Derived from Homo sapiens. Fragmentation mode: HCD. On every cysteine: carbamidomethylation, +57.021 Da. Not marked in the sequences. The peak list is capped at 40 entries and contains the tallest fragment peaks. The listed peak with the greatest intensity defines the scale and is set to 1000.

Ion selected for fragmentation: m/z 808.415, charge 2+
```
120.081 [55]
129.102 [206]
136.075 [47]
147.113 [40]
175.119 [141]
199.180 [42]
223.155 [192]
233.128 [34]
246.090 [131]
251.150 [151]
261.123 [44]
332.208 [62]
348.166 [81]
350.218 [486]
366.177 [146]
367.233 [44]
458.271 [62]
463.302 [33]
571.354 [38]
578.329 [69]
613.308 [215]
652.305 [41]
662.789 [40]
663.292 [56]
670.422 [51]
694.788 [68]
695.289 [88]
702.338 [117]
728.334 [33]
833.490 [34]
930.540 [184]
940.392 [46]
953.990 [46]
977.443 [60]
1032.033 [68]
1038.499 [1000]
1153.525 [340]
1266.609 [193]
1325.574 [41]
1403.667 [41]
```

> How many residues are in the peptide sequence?
Residues: 13.

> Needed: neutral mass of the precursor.
Taking the proton mass 1.00728 off the m/z and then multiplying by 2 gives 1614.815 Da.

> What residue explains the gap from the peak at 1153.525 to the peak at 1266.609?
The interval measures 113.084 and matches leucine or isoleucine (L/I), residue mass 113.084.

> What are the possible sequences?
VLHIDPNVDYQFR [0.99]

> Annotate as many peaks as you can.
y_8 (1038.50), b_3 (350.22), y_9 (1153.53), y_4 (613.31), y_10 (1266.61), internal-LH-28 (223.16), internal-LH (251.15), internal-HID (366.18), y_1 (175.12), y_11^2 (702.34), b_5 (578.33), b_3-18 (332.21), imm F (120.08), imm Y (136.08), y_11 (1403.67), b_4 (463.30), y_5 (728.33)

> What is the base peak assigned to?
For m/z 1038.499, the assignment is y_8: the last 8 residues (PNVDYQFR), charge 1+.

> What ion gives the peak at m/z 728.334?
The m/z 728.334 peak is y_5, meaning the last 5 residues (DYQFR), charge 1+.

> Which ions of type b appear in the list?
b3, b4 and b5.